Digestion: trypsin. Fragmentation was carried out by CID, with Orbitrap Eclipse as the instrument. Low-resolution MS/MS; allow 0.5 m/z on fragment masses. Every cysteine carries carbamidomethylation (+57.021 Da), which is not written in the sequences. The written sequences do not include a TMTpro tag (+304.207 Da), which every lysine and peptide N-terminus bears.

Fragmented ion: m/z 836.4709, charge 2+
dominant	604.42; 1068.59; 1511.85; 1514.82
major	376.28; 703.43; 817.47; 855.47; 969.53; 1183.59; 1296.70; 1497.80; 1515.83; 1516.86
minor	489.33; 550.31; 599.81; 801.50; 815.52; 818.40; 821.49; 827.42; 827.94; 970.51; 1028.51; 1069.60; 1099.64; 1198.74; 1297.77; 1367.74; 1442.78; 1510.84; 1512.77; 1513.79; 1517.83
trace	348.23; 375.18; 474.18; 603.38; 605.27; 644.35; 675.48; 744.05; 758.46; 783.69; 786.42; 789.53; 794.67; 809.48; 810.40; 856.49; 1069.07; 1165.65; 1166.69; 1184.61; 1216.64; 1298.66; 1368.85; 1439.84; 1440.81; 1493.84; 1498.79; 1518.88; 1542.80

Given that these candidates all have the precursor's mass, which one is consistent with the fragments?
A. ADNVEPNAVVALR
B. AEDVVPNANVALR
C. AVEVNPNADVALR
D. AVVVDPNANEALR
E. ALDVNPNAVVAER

ALDVNPNAVVAER, listed as E. Totals of matched b and y ions: 4 for A, 4 for B, 14 for C, 5 for D and 19 for E.

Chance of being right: 99%
Matched peaks: a1 (348.23), y3 (375.18), b1 (376.28), y4 (474.18), b2 (489.33), b3 (604.42), b3 M+1 (605.27), y6 (644.35), a4 (675.48), b4 (703.43), y7 (758.46), a5 (789.53), b5 (817.47), b5 M+1 (818.40), prec-H2O++ (827.42), y8 (855.47), y8 M+1 (856.49), y9 (969.53), y9 M+1 (970.51), b7 (1028.51), y10 (1068.59), b8 (1099.64), y11-H2O (1165.65), y11-NH3 (1166.69), y11 (1183.59), y11 M+1 (1184.61), b9 (1198.74), y12 (1296.70), b10 (1297.77), b10 M+1 (1298.66), b12 (1497.80), b12 M+1 (1498.79)